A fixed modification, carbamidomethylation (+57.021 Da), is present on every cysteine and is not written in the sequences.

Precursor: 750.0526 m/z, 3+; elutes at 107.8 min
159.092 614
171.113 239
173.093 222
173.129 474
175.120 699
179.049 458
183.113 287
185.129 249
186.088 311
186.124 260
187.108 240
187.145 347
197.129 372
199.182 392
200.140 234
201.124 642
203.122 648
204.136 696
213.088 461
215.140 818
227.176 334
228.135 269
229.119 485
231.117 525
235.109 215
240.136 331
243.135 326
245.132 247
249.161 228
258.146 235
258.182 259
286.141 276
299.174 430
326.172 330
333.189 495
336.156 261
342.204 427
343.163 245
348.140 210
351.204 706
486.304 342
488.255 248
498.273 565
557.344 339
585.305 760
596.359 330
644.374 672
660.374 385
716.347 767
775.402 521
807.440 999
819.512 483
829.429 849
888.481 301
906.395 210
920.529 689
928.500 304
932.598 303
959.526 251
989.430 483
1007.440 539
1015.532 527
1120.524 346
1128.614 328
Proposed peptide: MVEKESSDTLLSVLMSFFGK
Estimated confidence: 99%
Alternatives: -
Chemical formula: C100H162N22O32S2
Theoretical neutral mass: 2247.1167 Da
Error: +8.6 ppm
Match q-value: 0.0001
Protein match: Ion-translocating oxidoreductase complex subunit G (rnfG, Q1Q5X3)
Protein positions: 127-146
Protein's organism: Kuenenia stuttgartiensis
Identified fragments: y2-H2O (186.124), y2-NH3 (187.108), a2 (203.122), y2 (204.136), b2 (231.117), y3 (351.204), b4 (488.255), y4 (498.273), y5 (585.305), y6 (716.347), y7 (829.429), b8 (906.395), y8 (928.500), b9-H2O (989.430), b9 (1007.440), y9 (1015.532), b10 (1120.524), y10 (1128.614)

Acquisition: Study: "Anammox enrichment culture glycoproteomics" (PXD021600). The study's record names Candidatus Kuenenia stuttgartensis and Candidatus Brocadia sapporoensis. Sample conditions: material: enrichment culture biomass. Peptides were produced with trypsin as the protease. Recorded with HCD fragmentation (instrument: Q Exactive).